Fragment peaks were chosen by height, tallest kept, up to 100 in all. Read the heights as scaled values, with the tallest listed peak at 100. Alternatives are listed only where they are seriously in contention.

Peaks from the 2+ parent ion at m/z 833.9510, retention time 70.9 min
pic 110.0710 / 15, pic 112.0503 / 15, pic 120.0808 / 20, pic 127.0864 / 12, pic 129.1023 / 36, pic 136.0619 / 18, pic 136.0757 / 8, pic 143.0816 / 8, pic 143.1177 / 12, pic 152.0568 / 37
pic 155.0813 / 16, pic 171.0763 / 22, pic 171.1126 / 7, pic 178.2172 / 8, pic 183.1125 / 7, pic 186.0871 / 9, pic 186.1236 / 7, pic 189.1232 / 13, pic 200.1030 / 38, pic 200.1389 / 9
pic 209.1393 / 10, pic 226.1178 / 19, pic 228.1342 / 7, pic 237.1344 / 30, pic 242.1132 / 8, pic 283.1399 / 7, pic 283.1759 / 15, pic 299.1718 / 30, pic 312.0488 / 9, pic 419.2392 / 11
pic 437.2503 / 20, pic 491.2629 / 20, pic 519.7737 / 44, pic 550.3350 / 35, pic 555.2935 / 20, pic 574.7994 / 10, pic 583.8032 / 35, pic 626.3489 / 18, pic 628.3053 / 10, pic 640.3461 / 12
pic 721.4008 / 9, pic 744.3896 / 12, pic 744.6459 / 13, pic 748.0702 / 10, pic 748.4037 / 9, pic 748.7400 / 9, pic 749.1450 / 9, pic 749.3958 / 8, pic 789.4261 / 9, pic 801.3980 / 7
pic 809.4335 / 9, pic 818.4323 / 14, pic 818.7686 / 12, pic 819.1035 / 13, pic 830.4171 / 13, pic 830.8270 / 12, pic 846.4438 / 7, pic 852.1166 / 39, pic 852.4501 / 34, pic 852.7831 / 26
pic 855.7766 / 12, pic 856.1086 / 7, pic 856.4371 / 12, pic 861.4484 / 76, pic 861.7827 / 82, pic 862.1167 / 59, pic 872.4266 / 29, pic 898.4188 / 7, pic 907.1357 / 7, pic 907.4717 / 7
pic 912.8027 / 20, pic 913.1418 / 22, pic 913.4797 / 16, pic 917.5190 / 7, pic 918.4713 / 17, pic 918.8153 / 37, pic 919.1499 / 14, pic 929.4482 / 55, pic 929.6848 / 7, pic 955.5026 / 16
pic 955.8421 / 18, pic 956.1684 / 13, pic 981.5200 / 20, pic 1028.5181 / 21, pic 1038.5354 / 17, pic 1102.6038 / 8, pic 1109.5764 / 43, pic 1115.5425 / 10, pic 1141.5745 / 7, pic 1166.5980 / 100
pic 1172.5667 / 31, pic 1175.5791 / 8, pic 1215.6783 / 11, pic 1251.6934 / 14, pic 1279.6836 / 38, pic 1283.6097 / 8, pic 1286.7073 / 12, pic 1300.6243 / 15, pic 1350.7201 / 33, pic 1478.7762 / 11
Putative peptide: HVTVIGGGLM[Oxidation]GAGIAQVA (0.99)
Modified residues: oxidation on M10 | Elemental formula: C72H123N21O22S | Share of listed intensity explained: 34% | Bond coverage: 12 of 17 | Source protein: Hydroxyacyl-coenzyme A dehydrogenase, mitochondrial (HADH, Q16836) | Position in protein: 29-46 | Organism: Homo sapiens
Peak assignments:
189.1232	y2
237.1344	b2
437.2503	b4
550.3350	b5
721.4008	b8
981.5200	b10
491.2629	b10²⁺
1038.5354	b11
519.7737	b11²⁺
1109.5764	b12
555.2935	b12²⁺
1166.5980	b13
583.8032	b13²⁺
1279.6836	b14
640.3461	b14²⁺
1350.7201	b15
1478.7762	b16
789.4261	b17²⁺
171.1126	y2-H2O
299.1718	y3-H2O
419.2392	b4-H2O
917.5190	b10-CH4SO
1102.6038	b13-CH4SO
574.7994	b13-H2O²⁺
1215.6783	b14-CH4SO
209.1393	a2
1251.6934	a14
186.0871	internal GAG
228.1342	internal IGG
110.0710	imm H

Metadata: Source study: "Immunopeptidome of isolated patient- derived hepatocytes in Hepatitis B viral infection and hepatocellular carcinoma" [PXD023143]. The analysed material came from Homo sapiens. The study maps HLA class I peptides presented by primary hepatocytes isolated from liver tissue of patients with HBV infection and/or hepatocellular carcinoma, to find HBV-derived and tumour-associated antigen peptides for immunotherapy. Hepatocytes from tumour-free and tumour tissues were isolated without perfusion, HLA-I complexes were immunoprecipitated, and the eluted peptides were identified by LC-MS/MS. Sample details: extract: HLA-I bound peptides (immunoprecipitation). The peptides went into the measurement without being digested by a protease. MS instrument: Orbitrap Fusion Lumos | fragmentation: HCD.